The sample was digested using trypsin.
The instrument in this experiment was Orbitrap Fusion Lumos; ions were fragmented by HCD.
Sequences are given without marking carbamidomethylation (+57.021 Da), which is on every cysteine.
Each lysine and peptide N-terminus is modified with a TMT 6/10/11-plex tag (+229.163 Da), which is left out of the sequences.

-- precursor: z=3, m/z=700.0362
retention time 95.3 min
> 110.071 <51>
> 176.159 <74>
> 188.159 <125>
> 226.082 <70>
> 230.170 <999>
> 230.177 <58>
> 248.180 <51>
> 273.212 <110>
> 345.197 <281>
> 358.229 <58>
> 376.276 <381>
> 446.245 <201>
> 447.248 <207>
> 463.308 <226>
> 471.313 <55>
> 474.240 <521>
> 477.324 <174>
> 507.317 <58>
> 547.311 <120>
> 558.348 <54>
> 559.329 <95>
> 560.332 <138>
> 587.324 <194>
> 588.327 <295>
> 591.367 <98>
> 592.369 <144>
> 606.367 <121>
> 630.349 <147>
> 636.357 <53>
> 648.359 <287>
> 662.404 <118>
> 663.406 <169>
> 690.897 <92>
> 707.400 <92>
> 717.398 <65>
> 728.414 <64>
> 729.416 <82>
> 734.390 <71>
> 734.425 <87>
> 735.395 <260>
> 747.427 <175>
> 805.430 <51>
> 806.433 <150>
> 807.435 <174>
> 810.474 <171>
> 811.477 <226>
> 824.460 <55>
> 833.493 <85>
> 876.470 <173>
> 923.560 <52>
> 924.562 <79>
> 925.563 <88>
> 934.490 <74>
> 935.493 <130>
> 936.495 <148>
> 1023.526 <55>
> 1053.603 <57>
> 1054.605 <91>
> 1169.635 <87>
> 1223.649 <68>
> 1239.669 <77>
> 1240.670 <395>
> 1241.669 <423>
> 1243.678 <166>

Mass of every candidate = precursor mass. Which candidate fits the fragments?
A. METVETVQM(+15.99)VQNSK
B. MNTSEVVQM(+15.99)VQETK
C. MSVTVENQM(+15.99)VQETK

Option C. b and y ions matched in the spectrum: 2 for A, 5 for B and 9 for C.

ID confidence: secure, 99%
Marked peaks:
230.170 → tag ion
376.276 → y1+
648.359 → b4+
747.427 → b5+
477.324 → y2+
876.470 → b6+
630.349 → b4-H2O+
606.367 → y3+
547.311 → b3+
734.425 → y4+
833.493 → y5+
729.416 → b5-H2O+
717.398 → y4-NH3+